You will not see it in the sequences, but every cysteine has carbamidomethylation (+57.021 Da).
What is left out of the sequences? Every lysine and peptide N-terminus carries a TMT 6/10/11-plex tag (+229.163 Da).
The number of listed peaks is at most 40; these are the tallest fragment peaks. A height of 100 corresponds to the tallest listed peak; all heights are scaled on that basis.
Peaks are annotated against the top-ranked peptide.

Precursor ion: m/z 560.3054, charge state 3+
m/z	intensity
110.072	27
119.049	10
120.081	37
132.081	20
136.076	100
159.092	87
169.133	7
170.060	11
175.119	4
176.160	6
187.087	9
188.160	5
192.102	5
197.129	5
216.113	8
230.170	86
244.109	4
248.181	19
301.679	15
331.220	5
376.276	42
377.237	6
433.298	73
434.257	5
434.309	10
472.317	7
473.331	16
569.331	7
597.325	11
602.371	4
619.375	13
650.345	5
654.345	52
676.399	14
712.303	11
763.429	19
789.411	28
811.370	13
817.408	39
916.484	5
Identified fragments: [(136.08, "imm. Y"), (159.09, "imm. W"), (230.17, "intact tag"), (433.30, "y2"), (654.35, "b4"), (376.28, "y1"), (817.41, "b5"), (120.08, "imm. F"), (789.41, "a5"), (763.43, "y5"), (301.68, "y3-17^2+"), (676.40, "y4"), (619.38, "y3"), (597.33, "b3"), (216.11, "int(GW-28)"), (569.33, "a3"), (377.24, "b1"), (434.26, "b2"), (916.48, "b6"), (244.11, "int(GW)")]
Proposed peptide: FGYGYVSGWGK, probability 99%
Formula: C76[13C]8H117N15[15N]2O19 | Calculated mass: 1677.8921 Da | Error: +1.4 ppm | Intensity explained: 77% | Organism: Bos taurus | Observed mass: 1677.894 Da

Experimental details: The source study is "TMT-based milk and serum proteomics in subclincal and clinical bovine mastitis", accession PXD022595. Organism(s): Bos taurus. Sample conditions: material: serum. The sample was digested using trypsin. Acquisition was done on Q Exactive.